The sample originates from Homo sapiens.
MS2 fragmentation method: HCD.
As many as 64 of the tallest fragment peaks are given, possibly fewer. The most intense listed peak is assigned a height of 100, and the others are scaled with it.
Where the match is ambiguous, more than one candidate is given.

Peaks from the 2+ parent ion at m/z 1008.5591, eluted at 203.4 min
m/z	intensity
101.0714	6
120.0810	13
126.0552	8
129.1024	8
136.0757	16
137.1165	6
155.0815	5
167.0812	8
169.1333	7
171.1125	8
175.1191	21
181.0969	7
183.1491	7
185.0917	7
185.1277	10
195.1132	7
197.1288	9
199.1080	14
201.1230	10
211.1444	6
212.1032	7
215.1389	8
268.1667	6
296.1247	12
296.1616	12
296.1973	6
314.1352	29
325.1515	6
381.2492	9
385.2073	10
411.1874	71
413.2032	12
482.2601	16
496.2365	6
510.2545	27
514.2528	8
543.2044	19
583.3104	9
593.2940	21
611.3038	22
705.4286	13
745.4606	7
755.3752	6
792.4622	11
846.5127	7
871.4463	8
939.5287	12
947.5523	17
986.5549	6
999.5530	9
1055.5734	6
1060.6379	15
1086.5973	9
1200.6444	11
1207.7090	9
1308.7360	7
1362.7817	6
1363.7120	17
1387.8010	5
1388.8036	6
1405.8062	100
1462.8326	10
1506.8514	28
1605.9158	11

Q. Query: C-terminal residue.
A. R (arginine).

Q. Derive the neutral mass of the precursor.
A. From (m/z − 1.00728) × 2 we get 2015.104 Da.

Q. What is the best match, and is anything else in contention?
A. PPTDVTPTFLTTGVLSTLR
Probability correct: 99%

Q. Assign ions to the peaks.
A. 120.0810 (F immonium), 171.1125 (internal PT-CO), 175.1191 (y1), 181.0969 (internal PT-H2O), 195.1132 (b2), 197.1288 (internal LT-H2O), 199.1080 (internal PT), 201.1230 (internal VT), 215.1389 (internal LT), 268.1667 (a3), 296.1247 (internal PTD-H2O), 296.1616 (b3), 314.1352 (internal PTD), 411.1874 (b4), 413.2032 (internal PTDV), 482.2601 (a5), 510.2545 (b5), 514.2528 (internal PTDVT), 583.3104 (a6), 593.2940 (b6-H2O), 611.3038 (b6), 745.4606 (y7), 846.5127 (y8), 947.5523 (y9), 999.5530 (precursor-H2O(2+)), 1060.6379 (y10), 1207.7090 (y11), 1387.8010 (y13-H2O), 1388.8036 (y13-H2O+i), 1405.8062 (y13), 1506.8514 (y14), 1605.9158 (y15)

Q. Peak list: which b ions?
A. b2, b3, b4, b5 and b6.

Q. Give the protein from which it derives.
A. GMP synthase [glutamine-hydrolyzing] (GMPS, P49915), residues 571 to 589.